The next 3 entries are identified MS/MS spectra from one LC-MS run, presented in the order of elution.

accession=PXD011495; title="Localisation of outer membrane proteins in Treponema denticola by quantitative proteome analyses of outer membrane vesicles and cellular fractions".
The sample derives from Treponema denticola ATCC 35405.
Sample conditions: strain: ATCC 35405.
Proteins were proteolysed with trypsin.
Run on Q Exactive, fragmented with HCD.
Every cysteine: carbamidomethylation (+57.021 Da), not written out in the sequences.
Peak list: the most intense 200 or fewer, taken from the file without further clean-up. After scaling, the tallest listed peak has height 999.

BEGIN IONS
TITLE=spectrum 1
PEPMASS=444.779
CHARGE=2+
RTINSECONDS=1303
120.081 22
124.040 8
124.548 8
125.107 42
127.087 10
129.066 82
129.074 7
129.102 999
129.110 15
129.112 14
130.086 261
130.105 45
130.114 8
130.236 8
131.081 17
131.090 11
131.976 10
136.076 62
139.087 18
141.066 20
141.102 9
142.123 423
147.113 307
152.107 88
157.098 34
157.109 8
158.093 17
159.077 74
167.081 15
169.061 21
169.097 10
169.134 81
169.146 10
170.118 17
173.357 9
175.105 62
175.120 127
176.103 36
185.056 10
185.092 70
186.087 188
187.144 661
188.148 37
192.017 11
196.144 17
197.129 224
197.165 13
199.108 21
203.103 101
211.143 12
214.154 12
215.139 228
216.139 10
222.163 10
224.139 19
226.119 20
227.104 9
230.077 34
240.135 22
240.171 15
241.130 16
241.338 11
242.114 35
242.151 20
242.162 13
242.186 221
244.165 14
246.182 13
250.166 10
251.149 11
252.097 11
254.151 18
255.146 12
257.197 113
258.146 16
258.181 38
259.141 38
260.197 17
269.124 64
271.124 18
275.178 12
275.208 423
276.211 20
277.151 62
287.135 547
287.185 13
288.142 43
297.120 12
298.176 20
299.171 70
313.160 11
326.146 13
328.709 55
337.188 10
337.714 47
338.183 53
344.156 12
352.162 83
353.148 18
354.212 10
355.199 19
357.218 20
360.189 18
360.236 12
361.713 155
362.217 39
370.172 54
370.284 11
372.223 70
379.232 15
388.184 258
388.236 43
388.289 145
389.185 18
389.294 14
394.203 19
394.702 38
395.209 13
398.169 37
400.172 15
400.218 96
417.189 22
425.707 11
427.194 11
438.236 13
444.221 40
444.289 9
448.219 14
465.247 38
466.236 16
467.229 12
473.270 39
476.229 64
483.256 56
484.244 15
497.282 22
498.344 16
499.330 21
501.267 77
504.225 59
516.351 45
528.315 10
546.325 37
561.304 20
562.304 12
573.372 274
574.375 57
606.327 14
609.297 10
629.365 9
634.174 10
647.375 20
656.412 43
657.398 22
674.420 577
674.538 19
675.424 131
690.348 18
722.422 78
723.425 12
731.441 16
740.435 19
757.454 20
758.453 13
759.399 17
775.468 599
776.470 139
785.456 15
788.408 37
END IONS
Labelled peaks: 147.113 y1 +K, 275.208 y2 +K, 388.289 y3 +I, 516.351 y4 +Q, 573.372 y5 +G, 674.420 y6 +T, 337.714 y6++, 775.468 y7 +T, 388.236 y7++, 215.139 b2 +IT, 501.267 b5 +TGQ, 129.102 y1-H2O, 130.086 y1-NH3, 257.197 y2-H2O, 258.181 y2-NH3, 370.284 y3-H2O, 498.344 y4-H2O, 250.166 y4-NH3++, 656.412 y6-H2O, 657.398 y6-NH3, 328.709 y6-H2O++, 757.454 y7-H2O, 379.232 y7-H2O++, 197.129 b2-H2O, 298.176 b3-H2O, 355.199 b4-H2O, 483.256 b5-H2O, 484.244 b5-NH3, 187.144 a2, 473.270 a5, 131.081 internal-TG-CO, 141.066 internal-TG-H2O, 158.093 internal-GQ-CO, 159.077 internal-TG, 185.092 internal-TT-H2O, 186.087 internal-GQ, 203.103 internal-TT, 214.154 internal-QI-CO, 242.151 internal-QI, 242.186 internal-IK, 269.124 internal-TGQ-H2O, 287.135 internal-TGQ, 299.171 internal-GQI, 388.184 internal-TTGQ, 400.218 internal-TGQI, 188.148 a2 iso1, 276.211 y2 iso1, 288.142 internal-TGQ iso1, 389.185 internal-TTGQ iso1, 389.294 y3 iso1, 574.375 y5 iso1, 675.424 y6 iso1, 758.453 y7-H2O iso1, 776.470 y7 iso1
Peptide call: ITTGQIKK (99%)
Protein: ATP-dependent zinc metalloprotease FtsH (ftsH, Q73QH3) | Protein's organism: Treponema denticola | Stretches of unproven order: none

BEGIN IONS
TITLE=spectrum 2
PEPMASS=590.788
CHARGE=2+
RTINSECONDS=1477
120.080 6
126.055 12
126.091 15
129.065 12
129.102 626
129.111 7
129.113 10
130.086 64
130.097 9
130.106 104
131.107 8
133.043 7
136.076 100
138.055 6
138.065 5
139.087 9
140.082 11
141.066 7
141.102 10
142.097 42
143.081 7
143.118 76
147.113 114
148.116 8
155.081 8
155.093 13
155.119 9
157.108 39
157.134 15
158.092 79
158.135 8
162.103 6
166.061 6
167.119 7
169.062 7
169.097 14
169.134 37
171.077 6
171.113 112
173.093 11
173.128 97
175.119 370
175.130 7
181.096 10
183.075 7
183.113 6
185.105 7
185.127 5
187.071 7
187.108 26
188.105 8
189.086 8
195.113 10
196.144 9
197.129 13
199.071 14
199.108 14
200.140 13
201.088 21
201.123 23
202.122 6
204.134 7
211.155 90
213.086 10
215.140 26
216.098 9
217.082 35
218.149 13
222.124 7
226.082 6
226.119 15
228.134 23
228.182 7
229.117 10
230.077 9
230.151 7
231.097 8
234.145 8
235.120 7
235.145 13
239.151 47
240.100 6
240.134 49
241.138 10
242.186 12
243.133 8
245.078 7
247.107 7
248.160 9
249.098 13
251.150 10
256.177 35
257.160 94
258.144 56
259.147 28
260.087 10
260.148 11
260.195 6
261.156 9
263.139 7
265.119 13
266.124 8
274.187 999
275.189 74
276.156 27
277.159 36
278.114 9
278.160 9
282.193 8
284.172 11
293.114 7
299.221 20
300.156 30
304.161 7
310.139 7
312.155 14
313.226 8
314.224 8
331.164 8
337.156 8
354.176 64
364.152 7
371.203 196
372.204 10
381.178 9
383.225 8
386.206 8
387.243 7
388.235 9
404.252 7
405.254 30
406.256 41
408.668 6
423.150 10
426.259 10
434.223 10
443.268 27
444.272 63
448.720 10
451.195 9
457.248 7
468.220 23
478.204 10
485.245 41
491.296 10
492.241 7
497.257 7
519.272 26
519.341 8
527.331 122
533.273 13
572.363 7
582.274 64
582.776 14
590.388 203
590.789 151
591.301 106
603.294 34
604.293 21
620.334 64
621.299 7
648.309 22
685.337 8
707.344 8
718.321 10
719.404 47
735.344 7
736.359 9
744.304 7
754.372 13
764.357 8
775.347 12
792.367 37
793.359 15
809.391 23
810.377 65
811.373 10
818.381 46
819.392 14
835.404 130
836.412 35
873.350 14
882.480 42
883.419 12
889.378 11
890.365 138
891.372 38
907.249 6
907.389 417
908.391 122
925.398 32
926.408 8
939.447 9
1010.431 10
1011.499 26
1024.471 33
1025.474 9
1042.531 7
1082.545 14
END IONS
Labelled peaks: 175.119 y1 +R, 274.187 y2 +V, 533.273 y5 +SGD, 810.377 y7 +NY, 925.398 y8 +D, 1024.471 y9 +V, 256.177 b2 +RV, 371.203 b3 +D, 485.245 b4 +N, 648.309 b5 +Y, 735.344 b6 +S, 792.367 b7 +G, 907.389 b8 +D, 157.108 y1-H2O, 158.092 y1-NH3, 257.160 y2-NH3, 239.151 b2-NH3, 354.176 b3-NH3, 468.220 b4-NH3, 718.321 b6-NH3, 889.378 b8-H2O, 890.365 b8-NH3, 129.113 a1, 228.182 a2, 457.248 a4, 707.344 a6, 582.274 prec-NH3++, 590.789 prec++, 230.077 internal-DN, 260.087 internal-SGD, 278.114 internal-NY, 423.150 internal-YSGD, 136.076 Y immonium, 275.189 y2 iso1, 372.204 b3 iso1, 582.776 prec-NH3++ iso1, 811.373 y7 iso1, 891.372 b8-NH3 iso1, 908.391 b8 iso1, 926.408 y8 iso1, 1025.474 y9 iso1
Peptide call: RVDNYSGDVR (99%)
Protein: Alpha-amylase family protein (TDE_2678, Q73J97) | Protein's organism: Treponema denticola | Stretches of unproven order: none

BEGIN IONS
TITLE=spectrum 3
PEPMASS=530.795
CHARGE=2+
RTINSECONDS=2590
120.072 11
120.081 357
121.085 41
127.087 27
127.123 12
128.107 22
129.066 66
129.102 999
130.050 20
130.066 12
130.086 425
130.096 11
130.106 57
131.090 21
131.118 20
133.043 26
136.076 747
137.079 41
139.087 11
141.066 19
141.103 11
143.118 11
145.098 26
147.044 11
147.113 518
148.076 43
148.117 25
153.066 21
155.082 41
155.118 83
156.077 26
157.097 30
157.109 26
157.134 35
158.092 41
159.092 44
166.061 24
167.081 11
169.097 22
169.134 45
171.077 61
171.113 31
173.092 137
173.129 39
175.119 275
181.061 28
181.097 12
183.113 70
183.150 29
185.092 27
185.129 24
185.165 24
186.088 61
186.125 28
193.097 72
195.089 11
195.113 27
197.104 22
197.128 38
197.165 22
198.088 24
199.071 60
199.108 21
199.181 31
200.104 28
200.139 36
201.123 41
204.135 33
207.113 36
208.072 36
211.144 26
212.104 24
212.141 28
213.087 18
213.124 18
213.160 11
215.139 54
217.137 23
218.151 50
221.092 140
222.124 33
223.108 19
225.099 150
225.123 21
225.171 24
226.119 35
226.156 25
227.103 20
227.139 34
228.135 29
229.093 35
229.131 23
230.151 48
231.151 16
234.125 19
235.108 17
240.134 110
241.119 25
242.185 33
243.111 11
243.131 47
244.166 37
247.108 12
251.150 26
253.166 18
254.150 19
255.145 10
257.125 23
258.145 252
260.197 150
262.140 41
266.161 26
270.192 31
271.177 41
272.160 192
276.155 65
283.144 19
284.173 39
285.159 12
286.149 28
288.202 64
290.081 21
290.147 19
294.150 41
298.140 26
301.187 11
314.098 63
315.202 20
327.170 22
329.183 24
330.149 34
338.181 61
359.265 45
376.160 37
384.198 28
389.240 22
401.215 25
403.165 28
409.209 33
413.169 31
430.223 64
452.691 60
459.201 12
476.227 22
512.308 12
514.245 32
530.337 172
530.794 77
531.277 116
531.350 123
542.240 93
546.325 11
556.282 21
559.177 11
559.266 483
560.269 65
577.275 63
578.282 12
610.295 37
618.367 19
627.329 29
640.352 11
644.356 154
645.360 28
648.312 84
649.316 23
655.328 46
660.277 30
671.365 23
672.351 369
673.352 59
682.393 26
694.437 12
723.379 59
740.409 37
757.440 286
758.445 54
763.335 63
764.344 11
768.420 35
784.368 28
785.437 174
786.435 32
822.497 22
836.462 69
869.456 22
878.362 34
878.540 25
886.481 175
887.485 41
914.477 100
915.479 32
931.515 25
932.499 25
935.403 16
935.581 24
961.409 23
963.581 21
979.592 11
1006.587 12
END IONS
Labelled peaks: 147.113 y1 +K, 276.155 y2 +E, 389.240 y3 +L, 270.192 b2 +RL, 430.223 b3 +C, 559.266 b4 +E, 672.351 b5 +L, 785.437 b6 +L, 914.477 b7 +E, 129.102 y1-H2O, 130.086 y1-NH3, 258.145 y2-H2O, 253.166 b2-NH3, 542.240 b4-NH3, 655.328 b5-NH3, 644.356 a5, 757.440 a6, 886.481 a7, 530.794 prec++, 403.165 internal-LCE, 133.043 C(cam) immonium, 131.090 y1-NH3 iso1, 148.117 y1 iso1, 560.269 b4 iso1, 645.360 a5 iso1, 673.352 b5 iso1, 758.445 a6 iso1, 786.435 b6 iso1, 887.485 a7 iso1, 915.479 b7 iso1
Peptide call: RLCELLEK (98%)
Protein: Hydro-lyase, tartrate/fumarate family, beta subunit (TDE_1521, Q73MI7) | Protein's organism: Treponema denticola | Stretches of unproven order: R1-L2